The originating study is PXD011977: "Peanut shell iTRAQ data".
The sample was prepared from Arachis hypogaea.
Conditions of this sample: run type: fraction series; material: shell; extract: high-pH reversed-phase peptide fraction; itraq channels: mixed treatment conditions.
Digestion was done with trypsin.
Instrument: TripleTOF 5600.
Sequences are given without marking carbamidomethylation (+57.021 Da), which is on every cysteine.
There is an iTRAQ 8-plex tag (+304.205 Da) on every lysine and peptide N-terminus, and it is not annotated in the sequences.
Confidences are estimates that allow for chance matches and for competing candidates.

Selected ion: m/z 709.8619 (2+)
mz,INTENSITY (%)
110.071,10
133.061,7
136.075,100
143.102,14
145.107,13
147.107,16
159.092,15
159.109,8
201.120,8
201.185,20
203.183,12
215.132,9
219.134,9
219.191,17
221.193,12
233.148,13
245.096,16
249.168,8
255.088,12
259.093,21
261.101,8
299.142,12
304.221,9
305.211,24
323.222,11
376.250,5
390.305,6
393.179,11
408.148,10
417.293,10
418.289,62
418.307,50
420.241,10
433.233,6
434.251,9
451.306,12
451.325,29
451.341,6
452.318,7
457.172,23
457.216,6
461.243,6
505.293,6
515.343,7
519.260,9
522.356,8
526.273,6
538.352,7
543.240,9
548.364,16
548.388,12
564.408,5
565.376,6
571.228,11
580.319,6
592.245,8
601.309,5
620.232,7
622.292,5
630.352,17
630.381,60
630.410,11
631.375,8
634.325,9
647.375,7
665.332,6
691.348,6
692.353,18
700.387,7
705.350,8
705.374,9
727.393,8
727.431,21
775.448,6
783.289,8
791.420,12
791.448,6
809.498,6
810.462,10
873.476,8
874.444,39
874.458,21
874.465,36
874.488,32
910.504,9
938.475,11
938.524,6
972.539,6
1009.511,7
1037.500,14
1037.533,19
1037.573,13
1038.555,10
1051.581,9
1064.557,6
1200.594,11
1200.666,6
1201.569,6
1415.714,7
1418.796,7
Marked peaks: y2 (219.134) | b2 (515.343) | b3 (630.381) | b4 (727.431) | b5 (874.465) | b6 (1037.533) | b7 (1200.594) | y2-H2O (201.120) | b5-CH4SO (810.462) | a1 (390.305) | Y immonium (136.075) | whole tag (305.211)
Top candidate: LPDPM[Oxidation]YYIS
Confidence: firm, 99%
Not ruled out: none
Share of listed intensity explained: 23%
Cleavages seen: 6 of 8
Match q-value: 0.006
Observed mass: 1417.709 Da